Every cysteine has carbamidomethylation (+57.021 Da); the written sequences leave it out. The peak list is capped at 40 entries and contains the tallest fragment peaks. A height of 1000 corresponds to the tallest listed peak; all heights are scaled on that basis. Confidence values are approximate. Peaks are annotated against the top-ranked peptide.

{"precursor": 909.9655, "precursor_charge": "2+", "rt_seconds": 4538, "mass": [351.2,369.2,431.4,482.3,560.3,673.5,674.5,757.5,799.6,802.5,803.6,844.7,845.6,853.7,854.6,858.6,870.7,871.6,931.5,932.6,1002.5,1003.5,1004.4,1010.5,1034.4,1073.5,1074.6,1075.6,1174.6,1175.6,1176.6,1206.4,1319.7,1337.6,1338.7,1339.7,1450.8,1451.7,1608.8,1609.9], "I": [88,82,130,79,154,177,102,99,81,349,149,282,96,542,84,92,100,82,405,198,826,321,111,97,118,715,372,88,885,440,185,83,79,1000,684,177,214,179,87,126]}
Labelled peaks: y13 = 1337.6; y12 = 1174.6; y10 = 1002.5; y11 = 1073.5; y13 iso1 = 1338.7; y17^2 = 853.7; y12 iso1 = 1175.6; y9 = 931.5; y11 iso1 = 1074.6; y8 = 802.5; y10 iso1 = 1003.5; y17-H2O^2 = 844.7; y14 = 1450.8; y9 iso1 = 932.6; y14 iso1 = 1451.7; y7 = 673.5; y6 = 560.3; y8 iso1 = 803.6; y5 = 431.4; y7 iso1 = 674.5; b9-H2O = 870.7; b4-H2O = 351.2; y16 = 1608.8; b4 = 369.2; b8-H2O = 799.6; b5 = 482.3; y13-H2O = 1319.7
Match: LPGTIYTAAEEIEAAGGR, probability 0.99
Error: +0.3 ppm
Explained intensity: 86%
Observed mass: 1817.916 Da
Order not fixed by the main ion series: G3-T4, A14-R18

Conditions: Origin (species): Gallus gallus. The protease here was trypsin. Data acquired on LTQ Orbitrap Velos. Fragments were measured at unit resolution, so match them within 0.5 m/z.